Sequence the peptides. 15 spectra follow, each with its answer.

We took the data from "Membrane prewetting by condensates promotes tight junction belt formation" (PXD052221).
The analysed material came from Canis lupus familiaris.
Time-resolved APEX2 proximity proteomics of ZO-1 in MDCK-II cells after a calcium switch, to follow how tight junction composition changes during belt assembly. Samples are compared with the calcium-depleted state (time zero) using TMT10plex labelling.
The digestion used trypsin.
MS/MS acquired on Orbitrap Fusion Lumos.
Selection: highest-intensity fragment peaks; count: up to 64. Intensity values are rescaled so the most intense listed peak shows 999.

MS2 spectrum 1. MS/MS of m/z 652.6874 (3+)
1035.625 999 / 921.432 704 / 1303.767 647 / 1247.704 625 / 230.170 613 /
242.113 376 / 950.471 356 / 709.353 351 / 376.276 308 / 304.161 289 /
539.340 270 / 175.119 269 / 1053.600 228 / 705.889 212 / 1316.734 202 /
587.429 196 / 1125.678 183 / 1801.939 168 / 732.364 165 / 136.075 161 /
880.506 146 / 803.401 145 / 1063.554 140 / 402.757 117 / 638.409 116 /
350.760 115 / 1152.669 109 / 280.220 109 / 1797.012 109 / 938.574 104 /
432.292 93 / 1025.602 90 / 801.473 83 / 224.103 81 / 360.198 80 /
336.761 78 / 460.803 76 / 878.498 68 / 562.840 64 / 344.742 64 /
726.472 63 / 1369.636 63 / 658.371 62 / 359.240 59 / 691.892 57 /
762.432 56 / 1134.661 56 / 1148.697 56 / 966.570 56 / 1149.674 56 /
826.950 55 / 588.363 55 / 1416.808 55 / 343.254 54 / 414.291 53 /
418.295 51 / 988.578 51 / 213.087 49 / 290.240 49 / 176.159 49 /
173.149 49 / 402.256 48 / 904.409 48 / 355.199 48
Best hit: [TMT6plex]-K[TMT6plex]LYGDPDYLEER
Probability: 0.99
Interpreted peaks:
  175.119 y1 +R
  304.161 y2 +E
  709.353 y5 +YLE
  921.432 y7 +PD
  1369.636 y11
  587.429 b1 +[TMT6plex]-K[TMT6plex]
  350.760 b2²⁺ +L
  432.292 b3²⁺ +Y
  460.803 b4²⁺ +G
  1035.625 b5 +D
  1247.704 b7 +PD
  705.889 b8²⁺ +Y
  762.432 b9²⁺ +L
  826.950 b10²⁺ +E
  904.409 y7-NH3
  213.087 internal DP
  136.075 imm. Y
  230.170 whole tag

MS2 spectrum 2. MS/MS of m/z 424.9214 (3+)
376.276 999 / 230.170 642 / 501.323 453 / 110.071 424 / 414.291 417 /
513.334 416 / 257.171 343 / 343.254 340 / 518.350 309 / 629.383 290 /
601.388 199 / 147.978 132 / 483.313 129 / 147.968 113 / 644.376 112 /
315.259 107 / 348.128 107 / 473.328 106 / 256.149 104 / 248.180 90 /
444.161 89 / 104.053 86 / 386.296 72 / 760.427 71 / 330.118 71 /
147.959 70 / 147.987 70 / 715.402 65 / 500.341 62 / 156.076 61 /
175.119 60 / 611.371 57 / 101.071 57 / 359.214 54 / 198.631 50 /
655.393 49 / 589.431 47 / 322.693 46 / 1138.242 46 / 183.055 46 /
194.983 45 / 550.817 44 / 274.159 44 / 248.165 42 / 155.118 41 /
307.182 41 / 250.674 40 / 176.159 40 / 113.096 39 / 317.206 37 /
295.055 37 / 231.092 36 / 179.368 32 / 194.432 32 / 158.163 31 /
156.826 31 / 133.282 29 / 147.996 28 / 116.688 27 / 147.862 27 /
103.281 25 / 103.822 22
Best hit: [TMT6plex]-LASQMHK[TMT6plex]
Probability: 0.99
Interpreted peaks:
  376.276 y1 +K[TMT6plex]
  513.334 y2 +H
  257.171 y2²⁺
  644.376 y3 +M
  322.693 y3²⁺
  343.254 b1 +[TMT6plex]-L
  414.291 b2 +A
  501.323 b3 +S
  629.383 b4 +Q
  760.427 b5 +M
  483.313 b3-H2O
  611.371 b4-H2O
  315.259 a1
  386.296 a2
  473.328 a3
  601.388 a4
  101.071 imm. Q
  104.053 imm. M
  110.071 imm. H
  230.170 whole tag

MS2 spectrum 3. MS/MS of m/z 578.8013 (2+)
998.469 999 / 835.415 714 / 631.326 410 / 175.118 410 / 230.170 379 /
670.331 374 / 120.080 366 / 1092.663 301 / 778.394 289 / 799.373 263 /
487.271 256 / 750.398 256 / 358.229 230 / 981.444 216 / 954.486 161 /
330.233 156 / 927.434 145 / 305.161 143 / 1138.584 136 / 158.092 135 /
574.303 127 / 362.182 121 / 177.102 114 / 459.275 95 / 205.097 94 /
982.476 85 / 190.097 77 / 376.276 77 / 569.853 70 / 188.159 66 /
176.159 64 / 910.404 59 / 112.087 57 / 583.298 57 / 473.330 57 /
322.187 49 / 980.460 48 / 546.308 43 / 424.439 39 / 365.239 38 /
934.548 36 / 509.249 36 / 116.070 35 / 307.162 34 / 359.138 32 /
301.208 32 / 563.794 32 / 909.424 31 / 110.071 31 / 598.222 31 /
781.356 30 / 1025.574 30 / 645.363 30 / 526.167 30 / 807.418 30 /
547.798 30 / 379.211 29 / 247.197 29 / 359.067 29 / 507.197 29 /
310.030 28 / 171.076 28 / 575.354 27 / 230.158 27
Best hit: [TMT6plex]-QESGFGFR
Probability: 0.99
Interpreted peaks:
  175.118 y1 +R
  322.187 y2 +F
  379.211 y3 +G
  583.298 y5 +GF
  670.331 y6 +S
  799.373 y7 +E
  358.229 b1 +[TMT6plex]-Q
  487.271 b2 +E
  574.303 b3 +S
  631.326 b4 +G
  778.394 b5 +F
  835.415 b6 +G
  982.476 b7 +F
  158.092 y1-NH3
  305.161 y2-NH3
  362.182 y3-NH3
  509.249 y4-NH3
  781.356 y7-H2O
  330.233 a1
  459.275 a2
  546.308 a3
  750.398 a5
  807.418 a6
  954.486 a7
  177.102 internal GF-CO
  205.097 internal GF
  112.087 imm. R-NH3
  120.080 imm. F
  230.170 whole tag

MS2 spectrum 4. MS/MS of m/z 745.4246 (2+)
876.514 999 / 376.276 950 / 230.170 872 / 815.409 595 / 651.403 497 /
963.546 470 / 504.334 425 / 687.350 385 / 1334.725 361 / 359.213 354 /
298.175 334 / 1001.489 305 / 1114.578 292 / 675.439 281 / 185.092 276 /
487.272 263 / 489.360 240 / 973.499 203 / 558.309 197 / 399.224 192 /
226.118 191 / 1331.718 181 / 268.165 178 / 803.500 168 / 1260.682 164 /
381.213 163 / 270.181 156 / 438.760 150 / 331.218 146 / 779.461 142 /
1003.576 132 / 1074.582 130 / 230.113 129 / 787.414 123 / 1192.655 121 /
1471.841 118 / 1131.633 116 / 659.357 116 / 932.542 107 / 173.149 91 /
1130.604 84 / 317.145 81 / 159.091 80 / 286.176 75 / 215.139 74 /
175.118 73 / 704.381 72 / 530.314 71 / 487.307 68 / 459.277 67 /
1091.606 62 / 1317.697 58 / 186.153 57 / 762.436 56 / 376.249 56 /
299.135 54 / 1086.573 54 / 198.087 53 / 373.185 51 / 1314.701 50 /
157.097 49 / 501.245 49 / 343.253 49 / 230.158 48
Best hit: [TMT6plex]-EQAEQWLK[TMT6plex]
Probability: 0.99
Interpreted peaks:
  376.276 y1 +K[TMT6plex]
  489.360 y2 +L
  675.439 y3 +W
  803.500 y4 +Q
  932.542 y5 +E
  1003.576 y6 +A
  1131.633 y7 +Q
  359.213 b1 +[TMT6plex]-E
  487.272 b2 +Q
  558.309 b3 +A
  687.350 b4 +E
  815.409 b5 +Q
  1001.489 b6 +W
  1114.578 b7 +L
  331.218 a1
  459.277 a2
  530.314 a3
  659.357 a4
  787.414 a5
  973.499 a6
  1086.573 a7
  159.091 imm. W
  230.170 whole tag

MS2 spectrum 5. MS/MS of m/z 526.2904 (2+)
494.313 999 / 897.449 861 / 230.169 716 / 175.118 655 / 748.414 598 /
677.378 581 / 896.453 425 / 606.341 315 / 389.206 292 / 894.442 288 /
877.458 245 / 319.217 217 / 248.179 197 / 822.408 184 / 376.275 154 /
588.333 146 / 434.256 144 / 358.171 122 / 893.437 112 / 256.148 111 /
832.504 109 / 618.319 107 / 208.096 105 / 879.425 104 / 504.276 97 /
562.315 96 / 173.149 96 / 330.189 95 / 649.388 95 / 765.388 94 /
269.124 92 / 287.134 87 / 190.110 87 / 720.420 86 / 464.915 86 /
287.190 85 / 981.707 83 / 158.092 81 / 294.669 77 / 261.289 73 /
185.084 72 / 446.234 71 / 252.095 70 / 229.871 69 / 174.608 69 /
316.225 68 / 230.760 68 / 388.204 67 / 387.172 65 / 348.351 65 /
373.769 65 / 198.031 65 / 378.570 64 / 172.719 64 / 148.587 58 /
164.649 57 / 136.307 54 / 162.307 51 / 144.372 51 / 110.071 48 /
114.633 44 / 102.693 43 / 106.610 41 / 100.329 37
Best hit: [TMT6plex]-GFATAAER
Probability: 0.99
Interpreted peaks:
  175.118 y1 +R
  446.234 y4 +AAE
  618.319 y6 +AT
  765.388 y7 +F
  287.190 b1 +[TMT6plex]-G
  434.256 b2 +F
  606.341 b4 +AT
  677.378 b5 +A
  748.414 b6 +A
  877.458 b7 +E
  158.092 y1-NH3
  287.134 y2-NH3
  358.171 y3-NH3
  588.333 b4-H2O
  720.420 a6
  230.169 whole tag

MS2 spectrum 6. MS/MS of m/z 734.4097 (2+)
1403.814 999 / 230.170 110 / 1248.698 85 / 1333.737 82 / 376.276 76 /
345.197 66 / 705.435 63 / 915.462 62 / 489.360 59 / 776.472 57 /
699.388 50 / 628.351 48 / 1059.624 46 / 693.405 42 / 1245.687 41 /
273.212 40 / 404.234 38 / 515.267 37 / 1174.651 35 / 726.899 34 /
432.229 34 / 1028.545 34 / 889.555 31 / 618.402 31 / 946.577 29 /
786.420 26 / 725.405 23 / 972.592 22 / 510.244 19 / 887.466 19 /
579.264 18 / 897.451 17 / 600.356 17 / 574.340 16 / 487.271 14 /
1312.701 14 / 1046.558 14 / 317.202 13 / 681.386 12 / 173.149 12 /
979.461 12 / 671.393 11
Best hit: [TMT6plex]-DSM[Oxidation]LASELK[TMT6plex]
Probability: 0.99
Interpreted peaks:
  376.276 y1 +K[TMT6plex]
  489.360 y2 +L
  618.402 y3 +E
  705.435 y4 +S
  776.472 y5 +A
  889.555 y6 +L
  345.197 b1 +[TMT6plex]-D
  432.229 b2 +S
  579.264 b3 +M[Oxidation]
  979.461 b7
  972.592 y7-CH4SO
  1059.624 y8-CH4SO
  515.267 b3-CH4SO
  628.351 b4-CH4SO
  699.388 b5-CH4SO
  786.420 b6-CH4SO
  915.462 b7-CH4SO
  1028.545 b8-CH4SO
  317.202 a1
  404.234 a2
  725.405 p-H2O²⁺
  230.170 whole tag

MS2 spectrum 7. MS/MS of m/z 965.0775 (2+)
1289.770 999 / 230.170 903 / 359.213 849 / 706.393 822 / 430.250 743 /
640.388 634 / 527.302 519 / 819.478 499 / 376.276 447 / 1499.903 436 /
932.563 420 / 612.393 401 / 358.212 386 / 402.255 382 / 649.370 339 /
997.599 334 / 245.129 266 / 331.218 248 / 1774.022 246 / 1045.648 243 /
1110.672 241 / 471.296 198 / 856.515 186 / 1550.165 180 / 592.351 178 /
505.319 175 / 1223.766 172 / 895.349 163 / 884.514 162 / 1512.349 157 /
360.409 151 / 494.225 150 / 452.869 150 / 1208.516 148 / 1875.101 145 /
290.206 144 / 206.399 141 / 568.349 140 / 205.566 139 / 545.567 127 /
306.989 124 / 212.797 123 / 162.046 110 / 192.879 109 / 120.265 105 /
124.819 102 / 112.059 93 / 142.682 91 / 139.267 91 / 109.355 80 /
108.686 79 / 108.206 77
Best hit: [TMT6plex]-EAPLPFILLGGSEK[TMT6plex]
Probability: 0.99
Interpreted peaks:
  376.276 y1 +K[TMT6plex]
  505.319 y2 +E
  592.351 y3 +S
  649.370 y4 +G
  706.393 y5 +G
  819.478 y6 +L
  932.563 y7 +L
  1045.648 y8 +I
  1289.770 y10 +PF
  1499.903 y12 +PL
  359.213 b1 +[TMT6plex]-E
  430.250 b2 +A
  527.302 b3 +P
  640.388 b4 +L
  884.514 b6 +PF
  997.599 b7 +I
  1110.672 b8 +L
  1223.766 b9 +L
  331.218 a1
  402.255 a2
  612.393 a4
  856.515 a6
  245.129 internal PF
  358.212 internal LPF
  471.296 internal LPFI
  568.349 internal PLPFI
  230.170 whole tag

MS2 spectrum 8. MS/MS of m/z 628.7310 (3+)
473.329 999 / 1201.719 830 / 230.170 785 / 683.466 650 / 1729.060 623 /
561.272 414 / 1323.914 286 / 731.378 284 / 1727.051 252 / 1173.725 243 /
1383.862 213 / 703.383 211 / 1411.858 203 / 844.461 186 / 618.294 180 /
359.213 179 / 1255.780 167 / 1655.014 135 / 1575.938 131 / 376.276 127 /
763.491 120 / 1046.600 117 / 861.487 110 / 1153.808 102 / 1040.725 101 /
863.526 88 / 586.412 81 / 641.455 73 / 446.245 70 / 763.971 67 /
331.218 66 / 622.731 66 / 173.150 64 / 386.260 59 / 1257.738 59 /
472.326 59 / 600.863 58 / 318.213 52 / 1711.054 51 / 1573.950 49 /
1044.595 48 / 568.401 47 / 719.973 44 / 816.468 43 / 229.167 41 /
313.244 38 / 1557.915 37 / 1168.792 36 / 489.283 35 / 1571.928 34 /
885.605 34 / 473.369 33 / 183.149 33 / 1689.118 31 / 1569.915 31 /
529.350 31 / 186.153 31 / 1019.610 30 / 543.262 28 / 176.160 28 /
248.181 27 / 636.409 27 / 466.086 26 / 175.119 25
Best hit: [TMT6plex]-ESDGILK[TMT6plex]PLPK[TMT6plex]
Probability: 0.99
Interpreted peaks:
  376.276 y1 +K[TMT6plex]
  473.329 y2 +P
  586.412 y3 +L
  683.466 y4 +P
  1040.725 y5 +K[TMT6plex]
  1153.808 y6 +L
  1323.914 y8 +GI
  719.973 y9²⁺ +D
  763.491 y10²⁺ +S
  359.213 b1 +[TMT6plex]-E
  446.245 b2 +S
  561.272 b3 +D
  618.294 b4 +G
  731.378 b5 +I
  844.461 b6 +L
  1201.719 b7 +K[TMT6plex]
  1411.858 b9 +PL
  568.401 y3-H2O
  543.262 b3-H2O
  331.218 a1
  703.383 a5
  816.468 a6
  1173.725 a7
  1383.862 a9
  622.731 p-H2O³⁺
  641.455 internal GILK[TMT6plex]
  230.170 whole tag

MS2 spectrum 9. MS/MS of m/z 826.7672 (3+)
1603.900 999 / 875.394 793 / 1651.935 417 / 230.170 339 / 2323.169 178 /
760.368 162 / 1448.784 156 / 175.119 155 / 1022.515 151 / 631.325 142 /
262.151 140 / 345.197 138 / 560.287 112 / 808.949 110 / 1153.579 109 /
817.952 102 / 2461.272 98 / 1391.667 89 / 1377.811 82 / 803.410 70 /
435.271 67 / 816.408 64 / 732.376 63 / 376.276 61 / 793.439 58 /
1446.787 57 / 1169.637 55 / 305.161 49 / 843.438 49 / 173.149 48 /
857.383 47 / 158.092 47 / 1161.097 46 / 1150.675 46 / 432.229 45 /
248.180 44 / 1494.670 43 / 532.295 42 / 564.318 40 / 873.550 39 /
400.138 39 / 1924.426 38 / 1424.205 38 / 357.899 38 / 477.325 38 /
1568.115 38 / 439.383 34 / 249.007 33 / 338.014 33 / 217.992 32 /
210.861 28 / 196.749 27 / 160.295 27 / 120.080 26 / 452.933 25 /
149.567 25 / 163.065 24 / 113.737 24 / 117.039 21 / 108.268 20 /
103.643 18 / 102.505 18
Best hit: [TMT6plex]-DSQAEDPENIK[TMT6plex]TQELFR
Probability: 0.99
Interpreted peaks:
  175.119 y1 +R
  435.271 y3 +LF
  564.318 y4 +E
  1150.675 y7 +K[TMT6plex]TQ
  1377.811 y9 +NI
  1603.900 y11 +PE
  345.197 b1 +[TMT6plex]-D
  432.229 b2 +S
  560.287 b3 +Q
  631.325 b4 +A
  760.368 b5 +E
  875.394 b6 +D
  843.438 b11²⁺
  1022.515 b14²⁺ +TQE
  158.092 y1-NH3
  305.161 y2-NH3
  857.383 b6-H2O
  532.295 a3
  732.376 a5
  120.080 imm. F
  230.170 whole tag

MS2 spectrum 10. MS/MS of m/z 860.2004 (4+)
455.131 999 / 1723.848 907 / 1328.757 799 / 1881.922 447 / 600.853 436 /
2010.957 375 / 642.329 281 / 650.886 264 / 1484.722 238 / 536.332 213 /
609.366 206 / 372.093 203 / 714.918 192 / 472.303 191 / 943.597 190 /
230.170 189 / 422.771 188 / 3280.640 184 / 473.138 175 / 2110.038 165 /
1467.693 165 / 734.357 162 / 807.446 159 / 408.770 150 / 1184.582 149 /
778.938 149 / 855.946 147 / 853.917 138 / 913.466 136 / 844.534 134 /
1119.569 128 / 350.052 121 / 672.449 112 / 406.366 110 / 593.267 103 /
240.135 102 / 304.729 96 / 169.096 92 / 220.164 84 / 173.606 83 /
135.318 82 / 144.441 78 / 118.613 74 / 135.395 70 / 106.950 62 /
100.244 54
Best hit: [TMT6plex]-K[TMT6plex]QEVQEQVEGTPAAPSGSTQERPGQQGR
Probability: 0.90
Interpreted peaks:
  642.329 y6
  1484.722 y14
  1723.848 y17 +PAA
  1881.922 y19 +GT
  2010.957 y20 +E
  2110.038 y21 +V
  844.534 b3 +[TMT6plex]-K[TMT6plex]QE
  422.771 b3²⁺
  943.597 b4 +V
  472.303 b4²⁺
  536.332 b5²⁺ +Q
  600.853 b6²⁺ +E
  1328.757 b7 +Q
  778.938 b9²⁺ +VE
  807.446 b10²⁺ +G
  1467.693 y14-NH3
  734.357 y14-NH3²⁺
  853.917 y17-NH3²⁺
  855.946 p-NH3⁴⁺
  169.096 internal PA
  240.135 internal PAA
  230.170 whole tag

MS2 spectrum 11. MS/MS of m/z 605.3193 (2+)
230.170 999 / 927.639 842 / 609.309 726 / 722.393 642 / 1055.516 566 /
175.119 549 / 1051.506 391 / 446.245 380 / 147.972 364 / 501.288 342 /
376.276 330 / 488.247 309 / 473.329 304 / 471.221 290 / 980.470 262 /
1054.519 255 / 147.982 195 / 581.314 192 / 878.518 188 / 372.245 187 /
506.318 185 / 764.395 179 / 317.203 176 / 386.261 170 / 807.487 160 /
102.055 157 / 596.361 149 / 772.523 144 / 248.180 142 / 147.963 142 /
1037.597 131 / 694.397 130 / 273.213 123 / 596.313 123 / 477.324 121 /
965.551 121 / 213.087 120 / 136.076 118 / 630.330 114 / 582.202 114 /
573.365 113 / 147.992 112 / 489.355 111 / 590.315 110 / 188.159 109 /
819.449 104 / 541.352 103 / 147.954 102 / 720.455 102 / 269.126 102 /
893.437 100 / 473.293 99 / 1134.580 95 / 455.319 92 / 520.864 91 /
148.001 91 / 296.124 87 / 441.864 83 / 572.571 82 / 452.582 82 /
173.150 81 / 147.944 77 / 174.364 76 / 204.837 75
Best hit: [TMT6plex]-SEYIPSER
Probability: 0.99
Interpreted peaks:
  175.119 y1 +R
  488.247 y4 +PSE
  764.395 y6 +YI
  893.437 y7 +E
  317.203 b1 +[TMT6plex]-S
  446.245 b2 +E
  609.309 b3 +Y
  722.393 b4 +I
  819.449 b5 +P
  471.221 y4-NH3
  581.314 a3
  694.397 a4
  596.313 p-H2O²⁺
  102.055 imm. E
  136.076 imm. Y
  230.170 whole tag

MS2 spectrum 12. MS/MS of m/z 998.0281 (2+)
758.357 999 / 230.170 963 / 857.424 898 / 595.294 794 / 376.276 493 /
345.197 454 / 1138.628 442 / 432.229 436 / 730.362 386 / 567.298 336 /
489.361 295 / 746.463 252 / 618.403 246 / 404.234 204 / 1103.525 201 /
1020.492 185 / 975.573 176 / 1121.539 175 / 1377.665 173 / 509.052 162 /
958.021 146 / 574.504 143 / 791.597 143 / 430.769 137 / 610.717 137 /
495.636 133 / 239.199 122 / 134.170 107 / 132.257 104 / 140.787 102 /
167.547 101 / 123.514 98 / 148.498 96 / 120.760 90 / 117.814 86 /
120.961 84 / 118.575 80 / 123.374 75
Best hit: [TMT6plex]-DSYYVYTQQELK[TMT6plex]
Probability: 0.99
Interpreted peaks:
  376.276 y1 +K[TMT6plex]
  489.361 y2 +L
  618.403 y3 +E
  746.463 y4 +Q
  975.573 y6 +TQ
  1138.628 y7 +Y
  345.197 b1 +[TMT6plex]-D
  432.229 b2 +S
  595.294 b3 +Y
  758.357 b4 +Y
  857.424 b5 +V
  1020.492 b6 +Y
  1121.539 b7 +T
  1377.665 b9 +QQ
  1103.525 b7-H2O
  404.234 a2
  567.298 a3
  730.362 a4
  230.170 whole tag

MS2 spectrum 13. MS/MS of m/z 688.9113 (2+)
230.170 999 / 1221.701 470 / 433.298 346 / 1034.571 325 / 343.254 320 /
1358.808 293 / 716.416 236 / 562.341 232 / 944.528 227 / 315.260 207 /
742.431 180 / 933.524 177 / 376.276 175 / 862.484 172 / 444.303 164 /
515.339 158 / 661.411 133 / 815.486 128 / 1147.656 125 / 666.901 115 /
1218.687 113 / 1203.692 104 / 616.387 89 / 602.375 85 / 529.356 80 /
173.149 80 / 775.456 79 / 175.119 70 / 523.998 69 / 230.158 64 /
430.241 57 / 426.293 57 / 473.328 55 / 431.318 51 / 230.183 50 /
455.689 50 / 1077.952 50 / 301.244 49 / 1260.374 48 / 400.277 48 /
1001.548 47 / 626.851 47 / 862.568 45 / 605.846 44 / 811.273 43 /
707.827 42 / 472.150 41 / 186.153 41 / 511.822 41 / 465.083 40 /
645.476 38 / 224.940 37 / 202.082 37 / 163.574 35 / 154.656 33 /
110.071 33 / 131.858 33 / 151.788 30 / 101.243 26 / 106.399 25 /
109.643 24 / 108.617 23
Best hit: [TMT6plex]-LTASNVEGK[TMT6plex]
Probability: 0.99
Interpreted peaks:
  376.276 y1 +K[TMT6plex]
  433.298 y2 +G
  562.341 y3 +E
  661.411 y4 +V
  775.456 y5 +N
  862.484 y6 +S
  933.524 y7 +A
  1034.571 y8 +T
  343.254 b1 +[TMT6plex]-L
  444.303 b2 +T
  515.339 b3 +A
  602.375 b4 +S
  716.416 b5 +N
  815.486 b6 +V
  944.528 b7 +E
  1001.548 b8 +G
  426.293 b2-H2O
  315.260 a1
  202.082 internal SN
  230.170 whole tag

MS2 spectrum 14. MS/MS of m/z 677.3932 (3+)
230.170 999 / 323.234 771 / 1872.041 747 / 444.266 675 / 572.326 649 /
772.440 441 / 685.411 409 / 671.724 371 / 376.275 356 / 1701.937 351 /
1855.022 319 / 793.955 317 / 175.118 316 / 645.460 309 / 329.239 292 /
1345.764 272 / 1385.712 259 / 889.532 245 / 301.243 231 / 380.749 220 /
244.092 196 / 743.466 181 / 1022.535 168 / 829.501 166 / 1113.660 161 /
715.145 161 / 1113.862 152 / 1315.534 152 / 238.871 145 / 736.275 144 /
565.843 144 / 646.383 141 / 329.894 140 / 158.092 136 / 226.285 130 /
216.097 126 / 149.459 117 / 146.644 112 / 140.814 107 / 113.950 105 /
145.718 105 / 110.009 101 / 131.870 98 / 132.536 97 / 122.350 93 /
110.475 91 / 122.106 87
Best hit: [TMT6plex]-VDQLSQQLEDLK[TMT6plex]R
Probability: 0.99
Interpreted peaks:
  175.118 y1 +R
  645.460 y3 +LK[TMT6plex]
  323.234 y3²⁺
  380.749 y4²⁺ +D
  889.532 y5 +E
  565.843 y7²⁺ +QL
  1345.764 y9 +SQ
  793.955 y11²⁺ +QL
  1701.937 y12 +D
  329.239 b1 +[TMT6plex]-V
  444.266 b2 +D
  572.326 b3 +Q
  685.411 b4 +L
  772.440 b5 +S
  1385.712 b10
  158.092 y1-NH3
  743.466 y4-NH3
  301.243 a1
  671.724 p-NH3³⁺
  216.097 internal SQ
  244.092 internal DQ
  230.170 whole tag

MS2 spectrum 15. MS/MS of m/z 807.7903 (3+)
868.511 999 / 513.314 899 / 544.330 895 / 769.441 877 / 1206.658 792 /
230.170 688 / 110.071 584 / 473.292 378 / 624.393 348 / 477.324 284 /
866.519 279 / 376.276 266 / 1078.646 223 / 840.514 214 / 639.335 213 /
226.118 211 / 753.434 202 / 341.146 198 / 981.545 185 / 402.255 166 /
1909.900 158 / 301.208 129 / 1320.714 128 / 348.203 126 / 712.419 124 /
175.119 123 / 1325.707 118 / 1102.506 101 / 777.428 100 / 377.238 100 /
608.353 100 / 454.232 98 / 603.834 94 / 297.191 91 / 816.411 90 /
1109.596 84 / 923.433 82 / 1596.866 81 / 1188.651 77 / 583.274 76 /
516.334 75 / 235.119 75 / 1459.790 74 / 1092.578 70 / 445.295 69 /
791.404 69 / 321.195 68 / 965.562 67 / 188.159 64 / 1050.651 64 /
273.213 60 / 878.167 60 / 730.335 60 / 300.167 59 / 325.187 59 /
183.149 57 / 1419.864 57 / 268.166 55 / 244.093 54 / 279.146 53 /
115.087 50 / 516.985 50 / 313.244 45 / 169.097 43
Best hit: [TMT6plex]-ATAAPAGVPLHPQDLEFTK[TMT6plex]
Probability: 0.99
Interpreted peaks:
  376.276 y1 +K[TMT6plex]
  477.324 y2 +T
  624.393 y3 +F
  753.434 y4 +E
  866.519 y5 +L
  981.545 y6 +D
  1109.596 y7 +Q
  1206.658 y8 +P
  603.834 y8²⁺
  777.428 y11²⁺ +PLH
  301.208 b1 +[TMT6plex]-A
  402.255 b2 +T
  473.292 b3 +A
  544.330 b4 +A
  712.419 b6 +PA
  769.441 b7 +G
  868.511 b8 +V
  965.562 b9 +P
  1078.646 b10 +L
  608.353 b11²⁺ +H
  1092.578 y7-NH3
  1188.651 y8-H2O
  1325.707 y9-H2O
  273.213 a1
  445.295 a3
  516.334 a4
  840.514 a8
  1050.651 a10
  169.097 internal AP
  226.118 internal PQ
  235.119 internal HP
  244.093 internal QD
  325.187 internal PAGV
  341.146 internal PQD
  348.203 internal PLH
  454.232 internal PQDL
  583.274 internal PQDLE
  110.071 imm. H
  230.170 whole tag